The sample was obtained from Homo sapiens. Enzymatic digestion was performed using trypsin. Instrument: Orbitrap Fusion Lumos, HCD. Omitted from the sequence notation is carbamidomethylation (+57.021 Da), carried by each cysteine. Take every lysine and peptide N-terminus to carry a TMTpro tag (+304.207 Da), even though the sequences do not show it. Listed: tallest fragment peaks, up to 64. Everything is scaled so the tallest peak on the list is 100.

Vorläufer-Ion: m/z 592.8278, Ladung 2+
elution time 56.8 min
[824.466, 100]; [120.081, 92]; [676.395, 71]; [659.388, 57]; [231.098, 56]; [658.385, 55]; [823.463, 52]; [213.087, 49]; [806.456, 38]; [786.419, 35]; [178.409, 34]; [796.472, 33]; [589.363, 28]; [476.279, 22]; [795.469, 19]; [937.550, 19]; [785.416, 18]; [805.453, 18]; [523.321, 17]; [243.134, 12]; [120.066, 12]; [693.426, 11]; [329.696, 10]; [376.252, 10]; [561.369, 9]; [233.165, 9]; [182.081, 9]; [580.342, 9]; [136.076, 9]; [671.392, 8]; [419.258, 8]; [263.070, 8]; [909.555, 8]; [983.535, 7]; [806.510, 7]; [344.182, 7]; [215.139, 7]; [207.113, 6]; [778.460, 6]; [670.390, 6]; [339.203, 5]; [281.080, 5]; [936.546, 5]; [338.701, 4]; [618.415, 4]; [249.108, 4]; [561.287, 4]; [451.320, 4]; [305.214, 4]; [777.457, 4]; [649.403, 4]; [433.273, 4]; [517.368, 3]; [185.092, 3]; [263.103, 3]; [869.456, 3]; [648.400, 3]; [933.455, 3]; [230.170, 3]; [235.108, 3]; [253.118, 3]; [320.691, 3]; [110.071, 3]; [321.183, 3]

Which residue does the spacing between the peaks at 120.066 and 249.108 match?
Delta = 129.042; match: glutamate (E) (residue mass 129.043).

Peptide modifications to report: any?
No, none.

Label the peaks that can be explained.
y1 at 120.066, y2 at 249.108, b1 at 419.258, b2 at 476.279, b3 at 589.363, b4 at 676.395, b5 at 823.463, b6 at 936.546, y2-H2O at 231.098, y3-H2O at 344.182, b4-H2O at 658.385, b5-H2O at 805.453, a3 at 561.369, a4 at 648.400, a5 at 795.469, int. SF-CO at 207.113, int. IE-CO at 215.139, int. SF at 235.108, int. IE at 243.134, immonium F at 120.081, tag ion at 305.214

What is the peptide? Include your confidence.
1. NGLSFIET	confident

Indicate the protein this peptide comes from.
Ras-related protein Rab-11A (RAB11A, P62491), residues 146 to 153.